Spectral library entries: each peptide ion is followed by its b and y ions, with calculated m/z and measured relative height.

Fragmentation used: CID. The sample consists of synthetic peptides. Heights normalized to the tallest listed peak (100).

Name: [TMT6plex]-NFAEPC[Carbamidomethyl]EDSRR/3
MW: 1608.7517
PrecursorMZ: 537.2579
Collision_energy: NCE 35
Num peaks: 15
175.119 3 y1
209.630 12 y3(2+)
267.143 3 y4(2+)
331.664 1 y5(2+)
344.213 3 b1
411.680 1 y6(2+)
418.252 3 y3
460.206 100 y7(2+)
491.282 8 b2
560.246 1 y9(2+)
562.319 8 b3
633.780 2 y10(2+)
691.361 50 b4
718.327 11 b10(2+)
1192.514 5 b8

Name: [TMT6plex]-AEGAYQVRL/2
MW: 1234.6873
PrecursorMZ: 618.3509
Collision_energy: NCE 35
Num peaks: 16
288.203 2 y2
301.207 18 b1
339.700 1 y5(2+)
387.271 5 y3
430.250 37 b2
487.271 14 b3
515.330 4 y4
552.804 100 b8(2+)
558.308 62 b4
678.393 8 y5
721.372 38 b5
749.430 8 y6
806.452 65 y7
849.430 76 b6
935.495 37 y8
948.499 32 b7

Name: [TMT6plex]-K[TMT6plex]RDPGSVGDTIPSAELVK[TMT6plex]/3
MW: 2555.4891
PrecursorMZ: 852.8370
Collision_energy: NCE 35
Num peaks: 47
294.218 1 b1(2+)
359.239 4 y4(2+)
372.268 4 b2(2+)
376.276 30 y1
429.782 48 b3(2+)
475.344 10 y2
486.800 6 y7(2+)
506.819 2 b5(2+)
543.342 4 y8(2+)
550.335 6 b6(2+)
587.428 5 b1
588.428 16 y3
599.869 5 b7(2+)
628.380 7 b8(2+)
651.379 1 y10(2+)
679.890 4 y11(2+)
685.893 100 b9(2+)
717.471 16 y4
729.424 3 y12(2+)
736.417 34 b10(2+)
743.529 9 b2
788.508 23 y5
792.959 80 b11(2+)
801.451 15 y14(2+)
841.486 4 b12(2+)
858.556 12 b3
875.540 8 y6
885.002 7 b13(2+)
907.491 4 y16(2+)
920.520 7 b14(2+)
955.609 4 b4
972.593 80 y7
985.041 20 b15(2+)
985.541 7 y17(2+)
1012.630 2 b5
1041.583 7 b16(2+)
1085.677 8 y8
1091.118 13 b17(2+)
1099.662 3 b6
1186.724 39 y9
1198.731 3 b7
1301.751 1 y10
1358.773 3 y11
1370.779 2 b9
1457.841 1 y12
1584.911 6 b11
1698.948 14 y15

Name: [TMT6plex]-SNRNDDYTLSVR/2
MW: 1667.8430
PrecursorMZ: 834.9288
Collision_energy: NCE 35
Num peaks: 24
361.219 1 y3
431.245 1 b2
466.225 4 b6(2+)
474.303 2 y4
575.351 3 y5
587.346 4 b3
598.281 3 b8(2+)
619.810 2 y10(2+)
654.823 4 b9(2+)
676.831 3 y11(2+)
698.339 9 b10(2+)
701.389 3 b4
738.414 100 y6
747.873 15 b11(2+)
816.416 48 b5
853.441 43 y7
931.443 83 b6
968.468 3 y8
1082.511 4 y9
1094.506 2 b7
1195.554 2 b8
1308.638 3 b9
1395.670 1 b10
1494.739 9 b11

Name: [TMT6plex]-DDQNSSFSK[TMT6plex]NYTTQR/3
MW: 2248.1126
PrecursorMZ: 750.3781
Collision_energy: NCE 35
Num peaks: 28
303.178 2 y2
345.197 24 b1
404.225 6 y3
460.224 84 b2
505.273 6 y4
570.322 4 y7(2+)
588.283 10 b3
613.838 6 y8(2+)
668.336 8 y5
687.372 16 y9(2+)
702.326 10 b4
730.888 25 y10(2+)
734.378 31 b9(2+)
774.404 18 y11(2+)
782.379 14 y6
789.358 8 b5
791.399 27 b10(2+)
831.426 14 y12(2+)
872.931 31 b11(2+)
876.390 8 b6
895.455 100 y13(2+)
923.455 31 b12(2+)
952.969 55 y14(2+)
973.978 18 b13(2+)
1023.458 8 b7
1038.008 35 b14(2+)
1139.637 2 y7
1226.669 2 y8

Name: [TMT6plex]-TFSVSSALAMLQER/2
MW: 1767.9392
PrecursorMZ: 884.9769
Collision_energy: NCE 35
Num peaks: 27
304.162 2 y2
331.218 23 b1
430.737 2 y7(2+)
432.220 7 y3
478.286 28 b2
545.304 14 y4
565.318 70 b3
646.337 23 y12(2+)
664.387 40 b4
676.345 21 y5
747.382 37 y6
751.419 37 b5
838.451 21 b6
860.466 28 y7
909.488 47 b7
931.503 26 y8
1018.535 42 y9
1022.572 49 b8
1093.609 56 b9
1105.567 100 y10
1204.635 40 y11
1224.650 26 b10
1291.667 49 y12
1337.734 12 b11
1438.736 44 y13
1465.792 7 b12
1594.835 16 b13

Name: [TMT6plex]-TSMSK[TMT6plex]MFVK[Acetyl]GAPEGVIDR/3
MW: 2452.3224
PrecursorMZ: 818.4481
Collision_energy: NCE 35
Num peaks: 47
290.146 1 y2
331.218 5 b1
344.685 1 y6(2+)
393.211 3 y7(2+)
403.230 4 y3
418.250 5 b2
428.730 1 y8(2+)
457.241 2 y9(2+)
497.294 24 b5(2+)
502.298 2 y4
542.293 7 y10(2+)
549.290 9 b3
559.320 41 y5
562.814 27 b6(2+)
591.828 5 y11(2+)
636.322 91 b4
665.362 3 y12(2+)
685.882 67 b8(2+)
688.362 18 y6
730.882 2 y13(2+)
770.935 100 b9(2+)
785.415 67 y7
799.446 68 b10(2+)
834.965 99 b11(2+)
856.452 19 y8
883.491 5 b12(2+)
909.511 7 y14(2+)
913.474 67 y9
948.012 39 b13(2+)
953.027 11 y15(2+)
976.523 17 b14(2+)
993.580 5 b5
1018.547 10 y16(2+)
1026.057 9 b15(2+)
1062.063 8 y17(2+)
1082.599 4 b16(2+)
1083.579 49 y10
1124.621 7 b6
1140.113 64 b17(2+)
1182.648 15 y11
1271.689 6 b7
1329.716 9 y12
1370.758 8 b8
1460.757 5 y13
1540.863 2 b9
1597.885 2 b10
1668.922 4 b11

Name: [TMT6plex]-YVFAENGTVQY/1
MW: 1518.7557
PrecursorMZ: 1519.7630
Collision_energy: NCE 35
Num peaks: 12
492.302 11 b2
639.370 22 b3
710.407 22 b4
839.450 41 b5
881.400 1 y8
953.493 33 b6
1010.514 20 b7
1028.468 3 y9
1111.562 65 b8
1127.537 1 y10
1210.631 78 b9
1338.689 100 b10

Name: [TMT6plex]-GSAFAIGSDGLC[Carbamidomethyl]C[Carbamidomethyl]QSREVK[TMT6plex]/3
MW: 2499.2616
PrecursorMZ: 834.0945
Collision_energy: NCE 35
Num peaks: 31
287.192 1 b1
374.224 3 b2
376.276 7 y1
445.261 5 b3
475.344 5 y2
488.293 1 y6(2+)
568.308 2 y7(2+)
592.329 10 b4
604.387 4 y3
648.324 2 y8(2+)
663.366 17 b5
733.376 100 y10(2+)
776.450 15 b6
790.890 2 y11(2+)
847.520 1 y5
862.917 14 y13(2+)
919.459 8 y14(2+)
920.504 5 b8
948.948 1 b16(2+)
954.977 8 y15(2+)
1013.470 7 b17(2+)
1028.511 8 y16(2+)
1035.531 32 b9
1063.004 2 b18(2+)
1064.030 6 y17(2+)
1092.552 3 b10
1107.546 3 y18(2+)
1205.636 2 b11
1295.640 1 y8
1465.745 2 y10
1724.826 1 y13

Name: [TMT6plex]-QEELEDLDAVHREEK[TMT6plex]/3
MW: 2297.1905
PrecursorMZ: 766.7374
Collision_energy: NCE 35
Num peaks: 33
358.229 6 b1
376.276 12 y1
395.735 1 y4(2+)
464.264 4 y5(2+)
487.271 9 b2
505.318 6 y2
513.798 3 y6(2+)
549.317 100 y7(2+)
606.830 2 y8(2+)
616.314 15 b3
634.361 9 y3
663.372 62 y9(2+)
720.886 10 y10(2+)
729.398 8 b4
754.875 3 b11(2+)
785.407 2 y11(2+)
790.462 3 y4
832.926 6 b12(2+)
841.949 14 y12(2+)
858.441 9 b5
897.447 7 b13(2+)
906.470 13 y13(2+)
927.521 2 y5
961.968 18 b14(2+)
970.992 18 y14(2+)
973.468 35 b6
1026.589 6 y6
1086.552 3 b7
1097.626 3 y7
1201.579 29 b8
1272.616 2 b9
1325.737 1 y9
1371.684 3 b10

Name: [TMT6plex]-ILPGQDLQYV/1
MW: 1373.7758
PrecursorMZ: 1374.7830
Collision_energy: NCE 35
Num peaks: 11
456.338 25 b2
553.391 1 b3
610.413 4 b4
738.471 13 b5
822.399 1 y7
853.498 83 b6
919.452 89 y8
966.582 34 b7
1032.536 62 y9
1094.641 88 b8
1257.704 100 b9